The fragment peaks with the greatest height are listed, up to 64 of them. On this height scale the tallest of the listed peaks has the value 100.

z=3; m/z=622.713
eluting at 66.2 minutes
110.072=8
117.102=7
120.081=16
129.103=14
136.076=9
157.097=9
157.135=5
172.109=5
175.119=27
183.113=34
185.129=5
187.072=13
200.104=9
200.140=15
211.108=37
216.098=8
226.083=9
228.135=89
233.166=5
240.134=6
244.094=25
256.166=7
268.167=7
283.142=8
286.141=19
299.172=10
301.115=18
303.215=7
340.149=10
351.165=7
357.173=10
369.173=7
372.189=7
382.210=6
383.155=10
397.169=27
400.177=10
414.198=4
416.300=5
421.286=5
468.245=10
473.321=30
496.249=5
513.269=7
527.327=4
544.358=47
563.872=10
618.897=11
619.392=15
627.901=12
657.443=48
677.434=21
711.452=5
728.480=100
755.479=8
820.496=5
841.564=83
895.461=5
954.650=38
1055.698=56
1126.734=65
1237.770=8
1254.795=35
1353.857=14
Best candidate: LNEGVVQATLLALAGLKR (almost certain)
Molecular formula: C83H148N24O24
Calculated mass: 1865.1098 Da
Share of listed intensity explained: 85%
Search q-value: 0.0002
Measured neutral mass: 1865.117 Da
Order not shown by the fragments: L1-N2
What each peak is: 129.103: int(GV-CO), 157.097: int(GV), 157.135: int(LA-CO), 172.109: int(QA-CO), 175.119: y1+, 185.129: int(LA), 187.072: int(EG), 200.104: int(QA), 200.140: a2+, 211.108: b2-NH3+, 216.098: int(NE-CO), 226.083: int(NE-H2O), 228.135: b2+, 244.094: int(NE), 256.166: int(GVV), 286.141: int(EGV), 299.172: int(VQA), 301.115: int(NEG), 303.215: y2+, 340.149: b3-NH3+, 397.169: b4-NH3+, 414.198: b4+, 416.300: y3+, 421.286: y8++, 473.321: y4+, 513.269: b5+, 527.327: y5-NH3+, 544.358: y5+, 563.872: y11++, 618.897: y12-H2O++, 619.392: y12-NH3++, 627.901: y12++, 657.443: y6+, 677.434: y13++, 711.452: y7-NH3+, 728.480: y7+, 755.479: y15++, 841.564: y8+, 895.461: b9-NH3+, 954.650: y9+, 1055.698: y10+, 1126.734: y11+, 1237.770: y12-NH3+, 1254.795: y12+, 1353.857: y13+

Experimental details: Digested with trypsin. Fragmentation | HCD.